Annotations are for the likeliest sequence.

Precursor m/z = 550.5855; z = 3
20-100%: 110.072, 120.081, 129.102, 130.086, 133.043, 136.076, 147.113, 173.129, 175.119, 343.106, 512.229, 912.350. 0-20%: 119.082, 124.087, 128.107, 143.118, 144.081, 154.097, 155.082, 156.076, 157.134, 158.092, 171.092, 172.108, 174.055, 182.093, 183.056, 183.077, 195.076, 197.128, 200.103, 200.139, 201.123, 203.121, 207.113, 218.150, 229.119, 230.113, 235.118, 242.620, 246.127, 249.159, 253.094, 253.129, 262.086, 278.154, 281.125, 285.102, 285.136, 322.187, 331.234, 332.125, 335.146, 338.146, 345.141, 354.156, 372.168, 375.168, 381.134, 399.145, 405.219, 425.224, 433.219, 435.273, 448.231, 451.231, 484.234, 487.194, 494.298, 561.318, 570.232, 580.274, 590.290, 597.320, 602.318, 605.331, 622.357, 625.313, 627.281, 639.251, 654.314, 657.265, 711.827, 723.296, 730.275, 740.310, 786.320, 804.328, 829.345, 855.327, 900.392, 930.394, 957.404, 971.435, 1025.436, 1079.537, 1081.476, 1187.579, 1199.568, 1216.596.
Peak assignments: 110.072 is immonium H; 512.229 is b4; 133.043 is immonium C(cam); 120.081 is immonium F; 912.350 is y7; 175.119 is y1; 399.145 is b3; 322.187 is y2; 625.313 is b5; 1025.436 is y8; 451.231 is y3; 740.310 is y5; 484.234 is a4; 285.102 is b2; 580.274 is y4; 597.320 is a5; 381.134 is b3-H2O; 855.327 is y6; 335.146 is b3-CH4SO; 375.168 is int. M[Oxidation]NL; 448.231 is b4-CH4SO; 158.092 is y1-NH3; 433.219 is y3-H2O; 561.318 is b5-CH4SO
Shortlist:
#1 HM[Oxidation]NLILGDC[Carbamidomethyl]EEFR (prob. 99%)
Calculated monoisotopic mass: 1648.7338 Da
Precursor mass error: +0.5 ppm
Matched intensity: 35%
Bond coverage: 11 of 12
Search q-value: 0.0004
Protein: Sm protein B (LOC118273054, A0A2H1VQ91)
Location: 37-49
Order not shown by the fragments: H1-M2

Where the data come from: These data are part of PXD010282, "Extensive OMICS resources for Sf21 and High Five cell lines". Organisms in this study: Spodoptera frugiperda and Trichoplusia ni. Recorded for this sample: strain: Sf21; material: cells; extract: tryptic peptides, high pH reversed-phase prefractionated; method: MaxQuant Andromeda peak list, HCD FTMS. The proteins were cleaved with trypsin. Fragment m/z values are singly charged equivalents where a charge could be assigned, and as recorded otherwise.